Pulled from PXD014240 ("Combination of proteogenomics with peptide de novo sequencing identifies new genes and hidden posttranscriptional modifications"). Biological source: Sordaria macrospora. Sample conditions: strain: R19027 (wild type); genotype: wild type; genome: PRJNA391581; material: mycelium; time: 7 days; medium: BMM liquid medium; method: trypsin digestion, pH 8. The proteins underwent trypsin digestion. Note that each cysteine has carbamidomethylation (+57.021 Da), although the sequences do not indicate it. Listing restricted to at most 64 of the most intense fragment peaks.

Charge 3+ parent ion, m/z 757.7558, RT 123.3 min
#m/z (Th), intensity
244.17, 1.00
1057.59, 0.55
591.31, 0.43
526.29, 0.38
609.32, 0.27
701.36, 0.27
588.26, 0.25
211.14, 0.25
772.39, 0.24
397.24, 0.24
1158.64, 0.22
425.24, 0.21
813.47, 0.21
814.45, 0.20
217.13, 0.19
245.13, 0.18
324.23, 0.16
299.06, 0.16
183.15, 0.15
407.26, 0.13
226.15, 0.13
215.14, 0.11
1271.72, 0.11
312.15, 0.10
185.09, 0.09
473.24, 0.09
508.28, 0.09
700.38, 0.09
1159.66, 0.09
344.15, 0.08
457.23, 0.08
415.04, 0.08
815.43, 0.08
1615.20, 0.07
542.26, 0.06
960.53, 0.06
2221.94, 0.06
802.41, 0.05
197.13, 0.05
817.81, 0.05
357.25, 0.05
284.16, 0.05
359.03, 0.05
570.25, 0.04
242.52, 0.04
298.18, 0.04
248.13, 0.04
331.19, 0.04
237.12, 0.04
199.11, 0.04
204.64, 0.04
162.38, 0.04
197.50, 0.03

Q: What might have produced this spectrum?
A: (-17.03)-QSLLTTYPLLTPFIDDIIPK
ID confidence: 99%

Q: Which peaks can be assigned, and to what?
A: 244.17 is y2, 357.25 is y3, 700.38 is y6, 813.47 is y7, 1057.59 is y9, 1158.64 is y10, 1271.72 is y11, 312.15 is b3, 425.24 is b4, 526.29 is b5, 226.15 is y2-H2O, 814.45 is y14-NH3(2+), 508.28 is b5-H2O, 609.32 is b6-H2O, 772.39 is b7-H2O, 284.16 is a3, 397.24 is a4, 183.15 is int(PL-CO), 199.11 is int(TP), 211.14 is int(PL), 215.14 is int(LT), 217.13 is int(PF-CO), 245.13 is int(PF), 324.23 is int(PLL), 344.15 is int(IDD), 457.23 is int(IDDI), 473.24 is int(PFID), 588.26 is int(PFIDD)

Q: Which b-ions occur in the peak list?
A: b3, b4 and b5.

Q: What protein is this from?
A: Translation machinery-associated protein 20 (SMACR_03761, A0A8S8ZH57), residues 24 to 43.

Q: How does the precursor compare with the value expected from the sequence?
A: The calculated value is m/z 757.7556, and the resulting error is +0.3 ppm.

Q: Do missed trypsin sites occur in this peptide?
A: It has none.